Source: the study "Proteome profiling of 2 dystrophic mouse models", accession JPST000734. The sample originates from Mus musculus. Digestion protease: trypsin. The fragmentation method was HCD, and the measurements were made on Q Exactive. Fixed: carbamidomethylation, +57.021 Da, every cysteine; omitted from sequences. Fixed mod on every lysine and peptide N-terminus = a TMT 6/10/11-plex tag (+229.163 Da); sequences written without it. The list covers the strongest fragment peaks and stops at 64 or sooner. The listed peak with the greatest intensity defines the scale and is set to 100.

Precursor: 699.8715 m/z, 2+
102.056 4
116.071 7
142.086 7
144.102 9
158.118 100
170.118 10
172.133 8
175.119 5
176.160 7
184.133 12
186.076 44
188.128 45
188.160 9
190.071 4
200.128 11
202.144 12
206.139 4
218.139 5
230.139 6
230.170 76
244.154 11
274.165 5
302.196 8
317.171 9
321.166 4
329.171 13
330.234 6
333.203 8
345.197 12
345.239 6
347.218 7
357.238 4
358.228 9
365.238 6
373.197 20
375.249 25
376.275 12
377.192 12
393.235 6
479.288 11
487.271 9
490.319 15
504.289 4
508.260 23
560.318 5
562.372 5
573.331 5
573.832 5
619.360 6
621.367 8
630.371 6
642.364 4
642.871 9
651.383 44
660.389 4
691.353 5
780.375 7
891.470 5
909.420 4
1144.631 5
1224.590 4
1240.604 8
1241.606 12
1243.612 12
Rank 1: YDASNENK [strong]
Mods: only the fixed ones
Molecular formula: C54[13C]8H97N13[15N]2O21
Mass error: +6.6 ppm
Bond coverage: 5 of 7
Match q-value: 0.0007
Peak identities:
102.056 4 Imm-E
116.071 7 unassigned
142.086 7 unassigned
144.102 9 unassigned
158.118 100 unassigned
170.118 10 unassigned
172.133 8 unassigned
175.119 5 unassigned
176.160 7 unassigned
184.133 12 unassigned
186.076 44 unassigned
188.128 45 unassigned
188.160 9 unassigned
190.071 4 unassigned
200.128 11 unassigned
202.144 12 unassigned
206.139 4 unassigned
218.139 5 unassigned
230.139 6 unassigned
230.170 76 intact tag
244.154 11 unassigned
274.165 5 unassigned
302.196 8 unassigned
317.171 9 unassigned
321.166 4 unassigned
329.171 13 unassigned
330.234 6 unassigned
333.203 8 unassigned
345.197 12 unassigned
345.239 6 unassigned
347.218 7 unassigned
357.238 4 unassigned
358.228 9 unassigned
365.238 6 a1
373.197 20 unassigned
375.249 25 unassigned
376.275 12 y1
377.192 12 unassigned
393.235 6 b1
479.288 11 unassigned
487.271 9 unassigned
490.319 15 y2
504.289 4 unassigned
508.260 23 b2
560.318 5 unassigned
562.372 5 unassigned
573.331 5 unassigned
573.832 5 unassigned
619.360 6 y3
621.367 8 unassigned
630.371 6 unassigned
642.364 4 unassigned
642.871 9 unassigned
651.383 44 unassigned
660.389 4 unassigned
691.353 5 precursor-NH3²⁺
780.375 7 b5
891.470 5 y6
909.420 4 b6
1144.631 5 unassigned
1224.590 4 unassigned
1240.604 8 unassigned
1241.606 12 unassigned
1243.612 12 unassigned